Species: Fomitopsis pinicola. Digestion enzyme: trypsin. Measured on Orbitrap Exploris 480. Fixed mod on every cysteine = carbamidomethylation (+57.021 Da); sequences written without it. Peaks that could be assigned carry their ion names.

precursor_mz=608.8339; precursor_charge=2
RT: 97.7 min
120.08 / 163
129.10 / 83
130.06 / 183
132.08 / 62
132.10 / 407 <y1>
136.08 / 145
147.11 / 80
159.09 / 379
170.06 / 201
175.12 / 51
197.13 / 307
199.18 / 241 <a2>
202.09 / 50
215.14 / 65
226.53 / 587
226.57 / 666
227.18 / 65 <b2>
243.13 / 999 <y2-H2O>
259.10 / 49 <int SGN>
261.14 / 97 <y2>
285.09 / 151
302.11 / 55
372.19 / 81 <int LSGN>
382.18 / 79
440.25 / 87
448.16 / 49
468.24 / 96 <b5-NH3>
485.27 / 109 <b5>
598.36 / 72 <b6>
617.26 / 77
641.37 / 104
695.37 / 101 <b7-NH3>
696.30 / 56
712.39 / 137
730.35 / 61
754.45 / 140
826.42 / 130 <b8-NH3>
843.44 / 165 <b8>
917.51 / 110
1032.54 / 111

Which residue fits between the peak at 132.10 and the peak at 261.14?
That is a gap of 129.04, so it matches glutamate (E) (residue mass 129.04).

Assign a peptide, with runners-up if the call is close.
LLSGNLNMIEL, probability 0.99
Further peaks fit a co-eluting peptide: WDYIFSFIK (2+, m/z 609.81): y1 147.11, b2 302.11, y5 641.37, y6 754.45, y7 917.51, y8 1032.54